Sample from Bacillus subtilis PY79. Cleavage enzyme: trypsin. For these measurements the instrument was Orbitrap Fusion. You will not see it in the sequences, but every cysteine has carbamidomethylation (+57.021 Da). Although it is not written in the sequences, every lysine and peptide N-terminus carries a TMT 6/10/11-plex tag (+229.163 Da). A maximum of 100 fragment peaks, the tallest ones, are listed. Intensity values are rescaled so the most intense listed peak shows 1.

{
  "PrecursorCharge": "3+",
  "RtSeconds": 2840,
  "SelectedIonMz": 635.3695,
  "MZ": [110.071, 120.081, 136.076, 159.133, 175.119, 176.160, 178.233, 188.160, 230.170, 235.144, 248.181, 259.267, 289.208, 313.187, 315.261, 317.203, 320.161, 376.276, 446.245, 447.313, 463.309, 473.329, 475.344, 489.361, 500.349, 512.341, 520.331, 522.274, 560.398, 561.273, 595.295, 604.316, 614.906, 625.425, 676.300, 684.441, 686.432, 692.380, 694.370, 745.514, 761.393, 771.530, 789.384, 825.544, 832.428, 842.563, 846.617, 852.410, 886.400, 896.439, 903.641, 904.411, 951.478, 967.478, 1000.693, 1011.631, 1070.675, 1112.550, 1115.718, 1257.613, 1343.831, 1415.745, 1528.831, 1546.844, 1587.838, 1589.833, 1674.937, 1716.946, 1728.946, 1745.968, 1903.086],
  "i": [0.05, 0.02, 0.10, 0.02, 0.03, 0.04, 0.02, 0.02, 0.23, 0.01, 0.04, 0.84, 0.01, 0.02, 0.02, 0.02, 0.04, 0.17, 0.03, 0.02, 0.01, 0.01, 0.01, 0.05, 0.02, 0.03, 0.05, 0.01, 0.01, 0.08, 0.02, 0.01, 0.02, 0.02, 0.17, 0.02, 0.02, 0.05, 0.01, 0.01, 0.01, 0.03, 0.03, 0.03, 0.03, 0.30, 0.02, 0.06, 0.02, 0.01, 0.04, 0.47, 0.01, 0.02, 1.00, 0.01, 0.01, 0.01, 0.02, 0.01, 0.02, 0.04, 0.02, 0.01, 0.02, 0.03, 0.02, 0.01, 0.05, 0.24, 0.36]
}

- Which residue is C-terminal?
  That is lysine (K).

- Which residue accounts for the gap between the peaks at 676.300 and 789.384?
  Between the peaks lies a gap of 113.084, matching leucine or isoleucine (L/I), for which the residue mass is 113.084.

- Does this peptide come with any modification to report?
  No.

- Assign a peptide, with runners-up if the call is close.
  SEDDLDPGKIK (very high, 99%)

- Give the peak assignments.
  376.276: y1 | 489.361: y2 | 846.617: y3 | 903.641: y4 | 1000.693: y5 | 1115.718: y6 | 614.906: y7++ | 1343.831: y8 | 317.203: b1 | 446.245: b2 | 561.273: b3 | 676.300: b4 | 789.384: b5 | 904.411: b6 | 1415.745: b9 | 1528.831: b10 | 886.400: b6-H2O | 289.208: a1 | 761.393: a5 | 512.341: PGK internal | 625.425: PGKI internal | 230.170: intact tag

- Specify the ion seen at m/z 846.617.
  Ion: y3. m/z: 846.617. Corresponds to the last 3 residues (KIK), charge 1+.

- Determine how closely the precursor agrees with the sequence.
  The error is -0.2 ppm relative to the theoretical m/z of 635.3696.

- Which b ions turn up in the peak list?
  b1, b2, b3, b4, b5, b6, b9 and b10.

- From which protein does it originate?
  Thiol-disulfide oxidoreductase YkuV (ykuV, O31699), residues 72 to 82.